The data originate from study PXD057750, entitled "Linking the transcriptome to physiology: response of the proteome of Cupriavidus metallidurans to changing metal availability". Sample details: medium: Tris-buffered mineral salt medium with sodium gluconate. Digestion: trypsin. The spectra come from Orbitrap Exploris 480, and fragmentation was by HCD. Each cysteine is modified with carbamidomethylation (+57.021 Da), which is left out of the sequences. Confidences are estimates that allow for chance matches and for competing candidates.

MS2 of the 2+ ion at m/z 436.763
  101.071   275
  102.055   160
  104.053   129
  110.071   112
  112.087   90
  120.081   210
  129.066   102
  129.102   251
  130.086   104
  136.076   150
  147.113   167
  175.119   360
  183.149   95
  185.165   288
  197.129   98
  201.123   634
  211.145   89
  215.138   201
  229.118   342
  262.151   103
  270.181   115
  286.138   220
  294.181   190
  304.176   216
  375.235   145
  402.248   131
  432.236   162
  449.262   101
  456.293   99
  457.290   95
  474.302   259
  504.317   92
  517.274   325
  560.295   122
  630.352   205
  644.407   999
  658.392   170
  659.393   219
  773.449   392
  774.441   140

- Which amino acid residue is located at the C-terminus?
  It is arginine (R).

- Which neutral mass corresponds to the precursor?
  871.511 Da, i.e. (m/z − 1.00728) × 2.

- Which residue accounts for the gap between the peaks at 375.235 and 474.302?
  The gap comes to 99.067. The residue that fits is valine (V), residue mass 99.068.

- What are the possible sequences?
  VEGIVLSR
How sure: 0.99

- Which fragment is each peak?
  644.407 is y6+ | 201.123 is a2+ | 773.449 is y7+ | 175.119 is y1+ | 229.118 is b2+ | 474.302 is y4+ | 286.138 is b3+ | 102.055 is E immonium | 375.235 is y3+ | 270.181 is internal GIV | 262.151 is y2+ | 456.293 is y4-H2O+ | 112.087 is R-NH3 immonium

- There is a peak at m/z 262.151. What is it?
  m/z 262.151: y2+, the last 2 residues (SR), charge 1+.

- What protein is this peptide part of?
  Multidrug efflux system (acrA, Q1LHB6), residues 69 to 76.

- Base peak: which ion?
  The ion y6+ accounts for m/z 644.407: the last 6 residues (GIVLSR), charge 1+.